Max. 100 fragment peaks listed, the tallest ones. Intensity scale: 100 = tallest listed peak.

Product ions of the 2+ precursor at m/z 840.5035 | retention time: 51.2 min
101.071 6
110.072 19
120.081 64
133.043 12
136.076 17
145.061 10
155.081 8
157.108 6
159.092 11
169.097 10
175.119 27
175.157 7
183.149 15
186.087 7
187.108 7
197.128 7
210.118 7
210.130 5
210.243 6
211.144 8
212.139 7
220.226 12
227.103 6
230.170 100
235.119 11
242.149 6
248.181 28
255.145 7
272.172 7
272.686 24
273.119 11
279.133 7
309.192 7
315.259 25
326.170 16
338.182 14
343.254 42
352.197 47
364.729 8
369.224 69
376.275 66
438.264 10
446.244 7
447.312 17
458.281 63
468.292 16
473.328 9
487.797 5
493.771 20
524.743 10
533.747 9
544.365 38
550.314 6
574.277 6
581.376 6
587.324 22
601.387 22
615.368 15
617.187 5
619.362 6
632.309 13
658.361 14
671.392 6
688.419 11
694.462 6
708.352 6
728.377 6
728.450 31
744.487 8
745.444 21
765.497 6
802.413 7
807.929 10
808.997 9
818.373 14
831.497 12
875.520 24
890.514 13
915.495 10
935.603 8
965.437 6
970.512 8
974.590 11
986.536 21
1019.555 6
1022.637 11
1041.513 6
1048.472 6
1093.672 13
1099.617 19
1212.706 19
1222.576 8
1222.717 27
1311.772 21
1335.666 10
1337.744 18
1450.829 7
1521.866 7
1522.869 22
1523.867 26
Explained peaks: 157.11 y1-18; 175.12 y1; 230.17 intact tag; 242.15 GLA internal; 255.15 y2-17; 272.17 y2; 315.26 a1; 343.25 b1; 352.20 y3-17; 369.22 y3; 458.28 b2; 468.29 y4; 581.38 y5; 587.32 b3; 658.36 b4; 694.46 y6; 765.50 y7; 802.41 b6; 831.50 parent-18^2; 915.50 b7; 935.60 y9; 986.54 b8; 1022.64 y10; 1093.67 y11; 1099.62 b9; 1212.71 b10; 1222.72 y12; 1311.77 b11; 1337.74 y13
Peptide: (tmt)-LN(deam)EASGLALIVPPR
Posterior probability: 0.99
Modifications: a TMT 6/10/11-plex tag on the N-terminus and deamidation on N2 | Molecular formula: C73[13C]4H131N18[15N]O22 | From protein: Ferrous iron transport protein B (feoB, A0ABX6NLI3) | Residues: 195-208 | Protein's organism: Oceanidesulfovibrio marinus | Residues the ladder does not order: none

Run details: Origin (species): Oceanidesulfovibrio marinus. The sample: run type: fraction series; strain: CS1; material: cells. Cleaved with trypsin. Instrument = Q Exactive Plus; fragmentation = HCD.